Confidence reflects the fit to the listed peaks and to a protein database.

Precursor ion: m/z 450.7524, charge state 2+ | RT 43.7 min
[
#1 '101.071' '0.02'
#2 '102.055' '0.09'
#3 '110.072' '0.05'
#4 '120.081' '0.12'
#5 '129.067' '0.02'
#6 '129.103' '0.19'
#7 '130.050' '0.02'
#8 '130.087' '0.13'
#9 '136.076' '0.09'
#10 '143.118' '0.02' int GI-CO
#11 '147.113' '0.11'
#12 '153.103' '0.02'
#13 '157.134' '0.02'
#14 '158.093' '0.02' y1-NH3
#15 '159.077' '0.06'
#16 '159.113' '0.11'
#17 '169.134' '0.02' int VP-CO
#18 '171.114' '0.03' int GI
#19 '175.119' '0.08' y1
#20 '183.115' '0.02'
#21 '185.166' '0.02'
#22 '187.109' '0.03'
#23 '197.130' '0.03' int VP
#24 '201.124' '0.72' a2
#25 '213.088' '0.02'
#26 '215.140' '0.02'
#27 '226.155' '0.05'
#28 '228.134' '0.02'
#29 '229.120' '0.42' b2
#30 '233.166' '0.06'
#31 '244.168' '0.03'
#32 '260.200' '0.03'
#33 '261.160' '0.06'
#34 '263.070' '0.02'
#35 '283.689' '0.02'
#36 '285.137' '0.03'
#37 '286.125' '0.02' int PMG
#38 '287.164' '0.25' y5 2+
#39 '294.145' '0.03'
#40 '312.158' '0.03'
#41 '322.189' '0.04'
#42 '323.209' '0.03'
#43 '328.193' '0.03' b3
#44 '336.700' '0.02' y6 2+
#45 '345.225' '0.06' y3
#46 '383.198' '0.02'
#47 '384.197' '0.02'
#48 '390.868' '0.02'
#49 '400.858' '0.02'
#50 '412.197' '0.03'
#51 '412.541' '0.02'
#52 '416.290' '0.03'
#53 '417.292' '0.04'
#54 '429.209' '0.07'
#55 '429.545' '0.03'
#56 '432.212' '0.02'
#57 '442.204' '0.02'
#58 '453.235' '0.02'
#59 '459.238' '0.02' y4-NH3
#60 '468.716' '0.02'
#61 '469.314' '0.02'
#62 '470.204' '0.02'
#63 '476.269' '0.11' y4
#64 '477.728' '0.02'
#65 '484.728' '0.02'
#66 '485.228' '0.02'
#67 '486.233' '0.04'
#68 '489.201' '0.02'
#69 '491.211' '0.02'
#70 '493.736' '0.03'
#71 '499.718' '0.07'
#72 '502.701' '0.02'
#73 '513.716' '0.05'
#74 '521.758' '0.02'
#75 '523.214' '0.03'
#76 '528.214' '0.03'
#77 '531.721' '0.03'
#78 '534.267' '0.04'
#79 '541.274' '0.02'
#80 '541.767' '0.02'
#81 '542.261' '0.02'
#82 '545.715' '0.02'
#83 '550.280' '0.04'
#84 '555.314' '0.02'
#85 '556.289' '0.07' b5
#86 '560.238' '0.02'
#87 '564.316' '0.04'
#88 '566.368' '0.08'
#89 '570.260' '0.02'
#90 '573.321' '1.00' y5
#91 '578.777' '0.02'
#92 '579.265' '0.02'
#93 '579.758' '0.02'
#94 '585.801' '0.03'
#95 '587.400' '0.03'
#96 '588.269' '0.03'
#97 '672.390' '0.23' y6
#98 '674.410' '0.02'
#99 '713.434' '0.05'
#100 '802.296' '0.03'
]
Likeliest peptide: DIVPMGIR
Conf.: secure, 99%
Modified residues: none | Intensity explained: 51% | Measured neutral mass: 899.490 Da | Stretches of unproven order: D1-I2, G6-I7

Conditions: Organism: Saccharomyces cerevisiae. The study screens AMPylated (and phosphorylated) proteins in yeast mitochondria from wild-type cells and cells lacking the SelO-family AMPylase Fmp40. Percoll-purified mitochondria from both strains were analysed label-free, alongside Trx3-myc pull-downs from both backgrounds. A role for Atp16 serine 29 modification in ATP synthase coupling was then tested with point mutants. Sample conditions: material: mitochondria; method: Orbitrap Exploris 480, DDA positive mode. Proteins were digested with trypsin.